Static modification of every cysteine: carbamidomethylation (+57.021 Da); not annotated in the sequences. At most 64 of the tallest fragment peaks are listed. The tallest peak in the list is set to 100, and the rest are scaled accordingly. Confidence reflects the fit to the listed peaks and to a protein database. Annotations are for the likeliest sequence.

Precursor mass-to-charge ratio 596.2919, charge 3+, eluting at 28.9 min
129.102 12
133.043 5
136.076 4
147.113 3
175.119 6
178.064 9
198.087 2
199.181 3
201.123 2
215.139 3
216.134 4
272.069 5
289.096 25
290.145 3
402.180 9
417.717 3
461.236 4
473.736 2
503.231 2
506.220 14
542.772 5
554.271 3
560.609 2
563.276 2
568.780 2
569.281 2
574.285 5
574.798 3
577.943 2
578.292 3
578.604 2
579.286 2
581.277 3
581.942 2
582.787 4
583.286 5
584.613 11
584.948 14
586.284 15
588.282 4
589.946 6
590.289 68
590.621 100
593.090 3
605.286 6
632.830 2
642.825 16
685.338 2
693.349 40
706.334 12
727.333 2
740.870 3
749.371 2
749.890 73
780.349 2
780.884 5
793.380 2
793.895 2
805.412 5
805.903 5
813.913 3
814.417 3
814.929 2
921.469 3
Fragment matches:
y1	175.12
y2	290.15
y4	506.22
y5	605.29
y6	706.33
y7^2+	417.72
y8	921.47
y8^2+	461.24
y9^2+	542.77
y10^2+	586.28
y11^2+	642.83
y12^2+	693.35
y13^2+	749.89
y14^2+	813.91
b2	289.10
b3	402.18
b4	503.23
b13^2+	749.37
y14-NH3^2+	805.41
b2-NH3	272.07
b6-H2O	685.34
b10-H2O^2+	582.79
b10-NH3^2+	583.29
a1	133.04
prec-H2O^3+	590.29
prec-NH3^3+	590.62
LS internal	201.12
LT internal	215.14
SK internal	216.13
imm Y	136.08
y14^2+ 13C	814.42
Proposed peptide: CQLTLSYSKTVSEDR (prob. 0.99)
Modified residues: only the fixed ones; Chemical formula: C74H123N21O28S; Error: -1.6 ppm; Matched intensity: 78%; Backbone bonds with an ion: 13 of 14; Order not fixed by the main ion series: S12-E13

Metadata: Sample details: run type: standard. Precursor fragmentation: HCD. The sample consists of synthetic peptides.